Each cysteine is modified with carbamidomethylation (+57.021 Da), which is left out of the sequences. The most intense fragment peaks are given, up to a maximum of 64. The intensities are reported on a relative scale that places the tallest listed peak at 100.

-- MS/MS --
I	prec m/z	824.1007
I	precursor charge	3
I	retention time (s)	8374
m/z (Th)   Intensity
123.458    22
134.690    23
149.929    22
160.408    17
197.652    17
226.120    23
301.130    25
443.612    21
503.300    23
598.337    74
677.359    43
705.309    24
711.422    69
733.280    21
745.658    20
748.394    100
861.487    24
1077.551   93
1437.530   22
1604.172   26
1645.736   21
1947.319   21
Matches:
* YHALLIPSCPGALTDLASSGSLAR (0.90)
Mods: only the fixed ones; Chemical formula: C108H176N30O34S; Precursor mass error: +4.7 ppm; Matched intensity: 63%; Protein match: Glutamine amidotransferase-like class 1 domain-containing protein 1 (GATD1, Q8NB37); Measured neutral mass: 2469.280 Da
Interpreted peaks: 748.394 -> y8 | 1077.551 -> y11 | 598.337 -> b5 | 711.422 -> b6 | 677.359 -> y7 | 301.130 -> b2 | 861.487 -> y9 | 503.300 -> y5 | 226.120 -> internal-PGA

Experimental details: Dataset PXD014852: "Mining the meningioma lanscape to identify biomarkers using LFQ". Sample organism: Homo sapiens. Conditions of this sample: material: brain tumor tissue; clinical group: meningioma. Digestion of the proteins employed trypsin. The spectra come from Q Exactive, and fragmentation was by HCD.